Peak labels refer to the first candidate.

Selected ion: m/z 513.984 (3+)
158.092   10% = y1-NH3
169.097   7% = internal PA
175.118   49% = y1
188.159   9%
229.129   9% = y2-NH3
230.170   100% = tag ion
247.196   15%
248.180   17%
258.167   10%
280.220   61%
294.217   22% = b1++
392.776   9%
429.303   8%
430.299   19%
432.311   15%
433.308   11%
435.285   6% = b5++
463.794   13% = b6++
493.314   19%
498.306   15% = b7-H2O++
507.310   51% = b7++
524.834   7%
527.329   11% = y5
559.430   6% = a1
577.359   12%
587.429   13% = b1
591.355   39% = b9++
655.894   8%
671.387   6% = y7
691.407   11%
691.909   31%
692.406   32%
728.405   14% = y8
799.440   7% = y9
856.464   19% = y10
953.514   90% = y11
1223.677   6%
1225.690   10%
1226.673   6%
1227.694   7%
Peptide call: (tmt)-K(tmt)PGAGGSPALAR
Confidence: confident
Molecular formula: C62[13C]8H120N18[15N]2O18
Matched intensity: 60%
Bond coverage: 9 of 11
From protein: MAP7 domain-containing protein 1 (Map7d1, A2AJI0)
Taxon: Mus musculus
Observed mass: 1538.930 Da
Residues whose order the peaks leave open: P8-A9, L10-A11

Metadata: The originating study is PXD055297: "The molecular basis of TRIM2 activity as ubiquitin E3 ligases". Species in the dataset: Homo sapiens and Mus musculus. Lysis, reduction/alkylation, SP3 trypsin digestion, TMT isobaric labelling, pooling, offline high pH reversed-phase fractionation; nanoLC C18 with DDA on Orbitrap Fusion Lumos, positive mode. Sample details: method: TMT isobaric labelling, high pH reversed-phase fractionation, nanoLC-MS/MS DDA; fraction: fraction 3. The enzyme used for digestion was trypsin. Acquired with HCD fragmentation.